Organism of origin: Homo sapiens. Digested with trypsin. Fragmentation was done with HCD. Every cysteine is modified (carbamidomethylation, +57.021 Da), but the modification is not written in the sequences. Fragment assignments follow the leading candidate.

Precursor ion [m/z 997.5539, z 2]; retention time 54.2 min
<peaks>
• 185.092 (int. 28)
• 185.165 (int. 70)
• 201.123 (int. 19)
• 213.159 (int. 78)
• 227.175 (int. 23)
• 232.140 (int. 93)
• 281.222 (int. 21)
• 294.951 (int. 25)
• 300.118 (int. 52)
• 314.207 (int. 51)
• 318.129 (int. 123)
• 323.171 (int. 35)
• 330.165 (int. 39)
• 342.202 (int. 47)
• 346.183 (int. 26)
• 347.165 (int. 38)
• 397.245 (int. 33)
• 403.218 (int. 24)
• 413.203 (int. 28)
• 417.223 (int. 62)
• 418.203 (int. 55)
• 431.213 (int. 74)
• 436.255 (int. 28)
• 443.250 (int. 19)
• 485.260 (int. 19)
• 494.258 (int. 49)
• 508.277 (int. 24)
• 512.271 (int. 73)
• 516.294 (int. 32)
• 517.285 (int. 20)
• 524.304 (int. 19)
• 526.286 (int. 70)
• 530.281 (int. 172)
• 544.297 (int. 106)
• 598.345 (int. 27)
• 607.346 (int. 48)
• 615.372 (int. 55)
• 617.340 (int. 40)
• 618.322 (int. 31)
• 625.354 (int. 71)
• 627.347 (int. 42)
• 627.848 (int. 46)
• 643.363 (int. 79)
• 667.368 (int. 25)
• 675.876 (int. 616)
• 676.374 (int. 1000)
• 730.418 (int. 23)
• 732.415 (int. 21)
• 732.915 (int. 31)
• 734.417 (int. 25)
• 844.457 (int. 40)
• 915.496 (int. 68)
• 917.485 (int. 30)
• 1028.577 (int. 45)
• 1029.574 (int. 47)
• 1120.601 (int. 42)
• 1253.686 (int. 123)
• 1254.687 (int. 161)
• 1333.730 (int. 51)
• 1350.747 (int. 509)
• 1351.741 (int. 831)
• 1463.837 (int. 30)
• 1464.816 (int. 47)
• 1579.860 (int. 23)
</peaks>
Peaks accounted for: 232.14 [y2], 346.18 [y3], 417.22 [y4], 516.29 [y5], 617.34 [y6], 730.42 [y7], 844.46 [y8], 915.50 [y9], 1028.58 [y10], 1253.69 [y12], 627.35 [y12^2+], 1350.75 [y13], 675.88 [y13^2+], 1463.84 [y14], 732.42 [y14^2+], 213.16 [b2], 314.21 [b3], 530.28 [b5], 643.36 [b6], 1333.73 [y13-17], 667.37 [y13-17^2+], 397.25 [b4-18], 512.27 [b5-18], 625.35 [b6-18], 185.17 [a2], 615.37 [a6], 201.12 [internal VT], 300.12 [internal TTD-18], 318.13 [internal TTD], 323.17 [internal PPQ], 330.17 [internal TDL], 431.21 [internal TTDL], 436.26 [internal LPPQ], 627.85 [y12^2+ 13C], 676.37 [y13^2+ 13C], 732.92 [y14^2+ 13C], 1029.57 [y10 13C], 1254.69 [y12 13C], 1351.74 [y13 13C]
Putative peptide: LVTTDLPPQLANLTVANGR isolated at M+1
Chance of being right: 90%
Chemical formula: C87H149N25O28 | Theoretical neutral mass: 1992.1004 Da | Explained intensity: 85% | Source protein: Mediator of RNA polymerase II transcription subunit 14 (MED14, O60244) | Residues: 203-221